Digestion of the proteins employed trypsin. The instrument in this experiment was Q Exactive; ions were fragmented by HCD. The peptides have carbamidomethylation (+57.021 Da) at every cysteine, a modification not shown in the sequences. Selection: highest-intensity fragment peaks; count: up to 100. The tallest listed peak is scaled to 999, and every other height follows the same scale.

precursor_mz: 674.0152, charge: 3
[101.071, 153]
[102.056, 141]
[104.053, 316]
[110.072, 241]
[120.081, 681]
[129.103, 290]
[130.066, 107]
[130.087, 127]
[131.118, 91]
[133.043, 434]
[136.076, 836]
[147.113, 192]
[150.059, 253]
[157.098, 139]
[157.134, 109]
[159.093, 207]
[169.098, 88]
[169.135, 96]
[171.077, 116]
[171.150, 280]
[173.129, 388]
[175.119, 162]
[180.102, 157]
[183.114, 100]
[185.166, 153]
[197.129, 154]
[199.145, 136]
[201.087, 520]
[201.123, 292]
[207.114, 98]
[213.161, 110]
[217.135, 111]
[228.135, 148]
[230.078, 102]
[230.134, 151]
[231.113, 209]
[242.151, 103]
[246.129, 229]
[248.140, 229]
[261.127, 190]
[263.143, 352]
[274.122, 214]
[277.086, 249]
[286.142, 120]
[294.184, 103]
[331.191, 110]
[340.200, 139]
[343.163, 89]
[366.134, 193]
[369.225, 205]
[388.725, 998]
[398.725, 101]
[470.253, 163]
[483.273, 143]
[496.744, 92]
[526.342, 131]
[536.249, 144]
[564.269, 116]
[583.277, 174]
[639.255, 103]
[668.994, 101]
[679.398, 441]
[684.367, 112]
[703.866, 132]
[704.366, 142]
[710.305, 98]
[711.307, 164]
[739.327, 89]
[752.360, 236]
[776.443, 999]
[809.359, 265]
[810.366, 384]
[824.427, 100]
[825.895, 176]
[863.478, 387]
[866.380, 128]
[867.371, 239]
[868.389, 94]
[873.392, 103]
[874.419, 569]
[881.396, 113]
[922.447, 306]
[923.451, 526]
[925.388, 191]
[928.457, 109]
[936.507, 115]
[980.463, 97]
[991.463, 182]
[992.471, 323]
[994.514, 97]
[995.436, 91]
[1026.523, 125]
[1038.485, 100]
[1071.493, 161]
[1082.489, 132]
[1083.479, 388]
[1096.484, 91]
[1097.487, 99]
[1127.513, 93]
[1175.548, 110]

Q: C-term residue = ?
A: R = arginine.

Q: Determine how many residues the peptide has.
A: It contains 19 residues.

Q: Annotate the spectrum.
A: y1+ +R (175.119); y3+ +PP (369.225); y4+ +N (483.273); y6+ +PV (679.398); y6++ (340.200); y7+ +P (776.443); y7++ (388.725); y8+ +S (863.478); y9+ +M (994.514); b2+ +VV (199.145); b7+ (684.367); b10+ +LND (1026.523); a2+ (171.150); int. PPV (294.184); int. LND (343.163); Imm-M (104.053)

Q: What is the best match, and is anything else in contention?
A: VVNSGNLLNDMSPPVNPPR
Confidence in the match: confident
Other contenders: n/a

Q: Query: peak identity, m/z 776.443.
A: Ion y7+ is the peak at m/z 776.443: the last 7 residues (PPVNPPR), charge 1+.

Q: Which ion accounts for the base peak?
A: What appears at m/z 776.443 is y7+, namely the last 7 residues (PPVNPPR), charge 1+.

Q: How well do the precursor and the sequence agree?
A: m/z (calc) = 674.0142; error = +1.5 ppm.